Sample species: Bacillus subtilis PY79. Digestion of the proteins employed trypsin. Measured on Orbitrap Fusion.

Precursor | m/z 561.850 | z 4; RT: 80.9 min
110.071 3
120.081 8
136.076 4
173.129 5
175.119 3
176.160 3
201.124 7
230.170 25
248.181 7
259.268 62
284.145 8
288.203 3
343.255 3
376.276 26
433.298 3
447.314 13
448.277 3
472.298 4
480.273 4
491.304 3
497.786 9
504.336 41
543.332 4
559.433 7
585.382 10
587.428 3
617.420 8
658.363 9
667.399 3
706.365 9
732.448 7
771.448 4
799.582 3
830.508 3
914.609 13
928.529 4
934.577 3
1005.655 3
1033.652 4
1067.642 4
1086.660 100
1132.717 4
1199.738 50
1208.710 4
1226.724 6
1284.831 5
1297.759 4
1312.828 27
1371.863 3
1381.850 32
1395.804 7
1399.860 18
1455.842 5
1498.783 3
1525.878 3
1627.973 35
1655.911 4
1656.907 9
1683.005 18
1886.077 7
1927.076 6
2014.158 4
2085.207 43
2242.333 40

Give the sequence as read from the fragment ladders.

A precursor at m/z 561.850 with charge 4+ means a neutral mass of 2243.371 Da.

The y ions, taken from the C-terminus, build up from water plus a proton (19.018):
y1 376.276: +357.258 = K(+229.16)
y2 447.314: +71.038 = A
y3 504.336: +57.022 = G
y4 617.420: +113.084 = L/I
y5 732.448: +115.028 = D
Gap from the last y ion to MH+: 1511.93 = an unassigned stretch

b series | from N-terminus | start H+ (1.007):
b? 799.582: +798.575 = an unassigned stretch
b? 914.609: +115.027 = D
b? 1086.660: +172.051 = a mass that would fit D + G
b? 1199.738: +113.078 = L/I
b? 1312.828: +113.090 = L/I
b? 1399.860: +87.032 = S
b? 1627.973: +228.113 = a mass that would fit D + L/I, or E + V, or M + P

The complement of y 732.448 lies 113.08 from b 1399.860: L/I

From these steps alone: <gap 798.575>D<gap 172.051>LLSLDLGAK(tmt). L stands for leucine or isoleucine, which have the same mass.

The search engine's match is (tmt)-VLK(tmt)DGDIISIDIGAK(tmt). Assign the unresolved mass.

798.575 = (tmt)-VLK(tmt) (calculated 798.573)
172.051 = GD (calculated 172.048)
Peptide mass: 2243.371 Da (calculated).

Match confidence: 98%
Ions assigned: 173.129 = internal IS-CO, 201.124 = internal IS, 230.170 = whole tag, 376.276 = y1+, 447.314 = y2+, 504.336 = y3+, 617.420 = y4+, 732.448 = y5+, 799.582 = b3+, 914.609 = b4+, 1086.660 = b6+, 1199.738 = b7+, 1284.831 = a8+, 1312.828 = b8+, 1371.863 = a9+, 1381.850 = b9-H2O+, 1399.860 = b9+, 1627.973 = b11+